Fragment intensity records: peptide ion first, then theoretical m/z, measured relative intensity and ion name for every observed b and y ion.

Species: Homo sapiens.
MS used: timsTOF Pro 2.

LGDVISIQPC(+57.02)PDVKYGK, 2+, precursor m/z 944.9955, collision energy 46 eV
• 1191.5826:100 <y10+>
• 367.1976:70 <y3+>
• 698.4083:62 <b7+>
• 1685.8567:52 <b15+>
• 286.1397:48 <b3+>
• 498.2922:44 <b5+>
• 966.4713:44 <y8+>
• 826.4669:42 <b8+>
• 1083.5503:41 <b10+>
• 806.4407:40 <y7+>
• 594.3610:39 <y5+>
• 385.2082:36 <b4+>
• 495.2926:34 <y4+>
• 1304.6667:34 <y11+>
• 585.3243:33 <b6+>
• 1391.6987:33 <y12+>
• 1295.6300:18 <b12+>
• 1063.5240:18 <y9+>
• 1504.7828:15 <y13+>
• 1394.6985:6 <b13+>

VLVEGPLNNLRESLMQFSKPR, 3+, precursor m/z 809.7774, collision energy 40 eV
• 965.5200:100 <y16++>
• 1108.0862:94 <y19++>
• 272.1717:89 <y2+>
• 1164.6283:86 <y20++>
• 803.4301:80 <y13++>
• 994.0308:76 <y17++>
• 634.3671:71 <y5+>
• 498.2922:70 <b5+>
• 441.2708:68 <b4+>
• 893.4662:65 <y7+>
• 860.4516:64 <y14++>
• 1058.5520:61 <y18++>
• 711.3910:54 <b13++>
• 400.2667:48 <y3+>
• 897.4825:47 <b16++>
• 762.4257:44 <y6+>
• 312.2282:40 <b3+>
• 1222.6249:25 <y10+>

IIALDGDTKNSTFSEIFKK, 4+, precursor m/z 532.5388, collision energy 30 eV
• 801.4121:100 <y14++>
• 751.4349:61 <y6+>
• 898.5033:45 <y7+>
• 858.9256:44 <y15++>
• 600.8166:41 <y10++>
• 422.2762:36 <y3+>
• 449.7553:36 <y7++>
• 535.3602:36 <y4+>
• 376.2211:35 <y6++>
• 772.9014:35 <y13++>
• 999.5510:31 <y8+>
• 715.3879:28 <y12++>
• 664.4028:18 <y5+>
• 526.3235:15 <b5+>

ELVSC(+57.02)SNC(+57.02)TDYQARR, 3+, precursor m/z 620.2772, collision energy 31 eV
• 635.7833:100 <y10++>
• 759.3146:97 <y12++>
• 715.7986:91 <y11++>
• 808.8488:78 <y13++>
• 592.2673:70 <y9++>
• 342.2024:65 <b3+>
• 535.2458:64 <y8++>
• 455.2305:59 <y7++>
• 909.4537:42 <y7+>
• 865.3909:41 <y14++>
• 693.3791:26 <y5+>

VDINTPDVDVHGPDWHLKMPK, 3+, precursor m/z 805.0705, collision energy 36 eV
• 935.9670:100 <y16++>
• 673.3453:64 <y11++>
• 986.4909:58 <y17++>
• 1043.5123:56 <y18++>
• 1100.0544:55 <y19++>
• 829.9272:54 <y14++>
• 753.4440:39 <y6+>
• 215.1026:38 <b2+>
• 328.1867:37 <b3+>
• 503.3010:37 <y4+>
• 722.8795:36 <y12++>
• 830.8837:36 <b15++>
• 1151.6030:34 <y9+>
• 543.2773:33 <b5+>
• 375.2061:33 <y3+>
• 1157.5679:32 <y20++>
• 780.3930:30 <y13++>
• 1208.6245:29 <y10+>
• 442.2296:27 <b4+>
• 1085.5229:26 <b19++>
• 1262.6012:26 <b12+>
• 604.8159:25 <y10++>
• 1020.0027:25 <b18++>
• 244.1656:24 <y2+>
• 939.5233:19 <y7+>
• 1068.5208:18 <b10+>
• 1345.6833:11 <y11+>
• 616.3851:9 <y5+>
• 1205.5797:4 <b11+>

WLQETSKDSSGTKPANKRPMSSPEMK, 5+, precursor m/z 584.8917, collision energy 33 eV
• 736.8710:100 <y13++>
• 300.1707:96 <b2+>
• 405.1802:75 <y7++>
• 966.9851:56 <y18++>
• 745.3515:56 <b6+>
• 407.1959:53 <y3+>
• 678.3127:53 <y6+>
• 591.2807:49 <y5+>
• 278.1533:42 <y2+>
• 800.9185:39 <y14++>
• 1024.4987:38 <y19++>
• 879.9531:31 <y16++>
• 906.4059:7 <y8+>

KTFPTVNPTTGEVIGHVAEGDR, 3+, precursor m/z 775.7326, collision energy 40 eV
• 392.1908:100 <y7++>
• 347.1674:81 <y3+>
• 769.3839:78 <y15++>
• 720.8575:77 <y14++>
• 889.9754:70 <b17++>
• 1372.7107:66 <b13+>
• 637.3248:65 <b12++>
• 840.3959:63 <y8+>
• 974.9898:62 <y19++>
• 743.4010:54 <b14++>
• 1440.7078:42 <y14+>
• 953.4799:41 <y9+>
• 1339.6600:33 <y13+>
• 788.4301:28 <b7+>
• 1238.6124:16 <y12+>

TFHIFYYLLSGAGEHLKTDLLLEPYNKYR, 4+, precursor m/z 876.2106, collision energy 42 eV
• 386.1823:100 <b3+>
• 420.7218:57 <y6++>
• 840.4363:42 <y6+>
• 543.2764:40 <b8++>
• 809.3981:39 <b6+>
• 1080.5760:39 <y18++>
• 952.0255:39 <y15++>
• 1265.6869:36 <y22++>
• 499.2664:34 <b4+>
• 826.9540:34 <y13++>
• 599.8184:31 <b9++>
• 405.2027:31 <b6++>
• 580.3202:29 <y4+>
• 646.3348:28 <b5+>
• 1152.6028:28 <y20++>
• 1210.6361:27 <b21++>
• 883.4960:27 <y14++>
• 1045.0575:26 <y17++>
• 1209.1448:26 <y21++>
• 1267.1781:25 <b22++>
• 1085.5455:25 <b8+>
• 1154.0940:25 <b20++>
• 541.7851:24 <y8++>
• 1308.7311:24 <y10+>
• 969.4789:22 <y7+>
• 1195.6470:20 <y9+>
• 466.2773:18 <y3+>
• 1109.0868:18 <y19++>
• 743.3835:18 <y5+>
• 1082.5629:18 <y8+>
• 1331.6995:18 <b23++>
• 972.4614:3 <b7+>

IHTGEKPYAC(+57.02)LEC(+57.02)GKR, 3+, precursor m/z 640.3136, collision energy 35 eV
• 627.2919:100 <y10++>
• 251.1503:97 <b2+>
• 649.3086:78 <y5+>
• 993.4604:77 <y8+>
• 1253.5765:77 <y10+>
• 834.8953:66 <y14++>
• 520.2661:62 <y4+>
• 922.4233:62 <y7+>
• 497.2339:61 <y8++>
• 784.3714:54 <y13++>
• 352.1979:47 <b3+>
• 762.3927:44 <y6+>
• 1157.5408:41 <b10+>
• 763.4097:28 <b7+>
• 666.3569:16 <b6+>

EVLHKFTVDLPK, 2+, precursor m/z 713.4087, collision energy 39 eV
• 947.5560:100 <y8+>
• 819.4611:87 <y7+>
• 357.2496:86 <y3+>
• 571.3450:86 <y5+>
• 607.3562:84 <b5+>
• 855.4723:81 <b7+>
• 342.2024:77 <b3+>
• 472.2766:77 <y4+>
• 1279.7045:77 <b11+>
• 244.1656:73 <y2+>
• 479.2613:73 <b4+>
• 1084.6150:60 <y9+>
• 954.5407:58 <b8+>
• 1069.5676:56 <b9+>
• 672.3926:26 <y6+>
• 1182.6517:12 <b10+>